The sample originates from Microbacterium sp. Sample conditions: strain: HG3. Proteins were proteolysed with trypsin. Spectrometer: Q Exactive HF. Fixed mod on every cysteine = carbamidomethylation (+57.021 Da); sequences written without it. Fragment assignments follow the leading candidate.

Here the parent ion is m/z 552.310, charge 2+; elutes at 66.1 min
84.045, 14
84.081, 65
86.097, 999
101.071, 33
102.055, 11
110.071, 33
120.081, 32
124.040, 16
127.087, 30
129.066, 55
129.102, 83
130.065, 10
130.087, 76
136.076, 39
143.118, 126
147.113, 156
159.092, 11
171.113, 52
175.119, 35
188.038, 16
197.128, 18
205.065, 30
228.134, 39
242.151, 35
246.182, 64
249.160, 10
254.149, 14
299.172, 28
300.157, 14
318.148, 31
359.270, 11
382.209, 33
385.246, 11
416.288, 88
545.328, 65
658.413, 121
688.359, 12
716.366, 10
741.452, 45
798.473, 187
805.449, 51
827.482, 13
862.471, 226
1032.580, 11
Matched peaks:
147.113	y(1) +K
246.182	y(2) +V
359.270	y(3) +L
416.288	y(4) +G
545.328	y(5) +E
658.413	y(6) +L
805.449	y(7) +M(ox)
862.471	y(8) +G
1032.580	y(10) +GL
129.066	b(2) +AG
242.151	b(3) +L
299.172	b(4) +G
129.102	y(1)-H2O
130.087	y(1)-NH3
741.452	y(7)-CH4SO
798.473	y(8)-CH4SO
382.209	b(5)-CH4SO
101.071	a(2)
143.118	internal GL-CO
171.113	internal GL
205.065	internal GM(ox)
228.134	internal GLG
300.157	internal LEG
318.148	internal LGM(ox)
84.045	immonium E-H2O
84.081	immonium K-NH3
86.097	immonium L/I
102.055	immonium E
Assignment: AGLGM(ox)LEGLVK (0.99)
Modified residues: oxidation on M5; Molecular formula: C48H86N12O15S; Theoretical neutral mass: 1102.6056 Da; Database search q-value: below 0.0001; From protein: Uracil phosphoribosyltransferase (upp, A0ACD4B8R1); Position in protein: 79-89; Measured neutral mass: 1102.605 Da; Order not fixed by the main ion series: none